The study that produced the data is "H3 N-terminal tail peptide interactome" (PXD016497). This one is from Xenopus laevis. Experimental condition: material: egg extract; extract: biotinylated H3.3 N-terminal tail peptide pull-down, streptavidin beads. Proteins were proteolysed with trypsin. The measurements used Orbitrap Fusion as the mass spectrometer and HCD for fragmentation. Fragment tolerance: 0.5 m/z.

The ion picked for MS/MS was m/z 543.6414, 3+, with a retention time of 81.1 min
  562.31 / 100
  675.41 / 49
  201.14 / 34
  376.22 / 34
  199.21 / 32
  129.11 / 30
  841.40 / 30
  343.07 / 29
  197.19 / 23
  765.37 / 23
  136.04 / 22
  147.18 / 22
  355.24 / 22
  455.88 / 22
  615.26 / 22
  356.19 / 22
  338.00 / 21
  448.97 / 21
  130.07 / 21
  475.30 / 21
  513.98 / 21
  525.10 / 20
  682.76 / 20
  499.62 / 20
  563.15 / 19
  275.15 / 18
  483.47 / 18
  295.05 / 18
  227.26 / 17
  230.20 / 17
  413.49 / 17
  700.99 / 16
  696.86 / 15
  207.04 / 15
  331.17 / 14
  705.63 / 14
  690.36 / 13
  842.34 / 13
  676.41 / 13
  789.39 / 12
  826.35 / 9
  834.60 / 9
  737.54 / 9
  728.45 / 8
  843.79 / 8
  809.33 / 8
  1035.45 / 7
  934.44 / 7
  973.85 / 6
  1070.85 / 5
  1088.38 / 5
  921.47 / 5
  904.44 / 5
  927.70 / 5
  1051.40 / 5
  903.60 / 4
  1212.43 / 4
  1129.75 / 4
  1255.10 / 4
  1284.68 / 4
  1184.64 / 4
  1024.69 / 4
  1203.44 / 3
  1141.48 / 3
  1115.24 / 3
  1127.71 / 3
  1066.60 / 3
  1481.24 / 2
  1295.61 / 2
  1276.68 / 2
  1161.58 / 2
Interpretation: LIQLEEDIISVTQK
Probability: 0.99
Lower-ranked matches: none
PTMs: none
Molecular formula: C72H125N17O25
Theoretical neutral mass: 1627.9033 Da
Intensity explained: 39%
Cleavages seen: 11 of 13
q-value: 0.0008
Stretches of unproven order: none
Peak labels:
ion	m/z
y5	562.31
y6	675.41
y3	376.22
a2	199.21
y1-H2O	129.11
b7	841.40
y1	147.18
b3	355.24
y4	475.30
y5 isotope	563.15
y2	275.15
b2	227.26
b7 isotope	842.34
y6 isotope	676.41
y8	903.60
y10	1161.58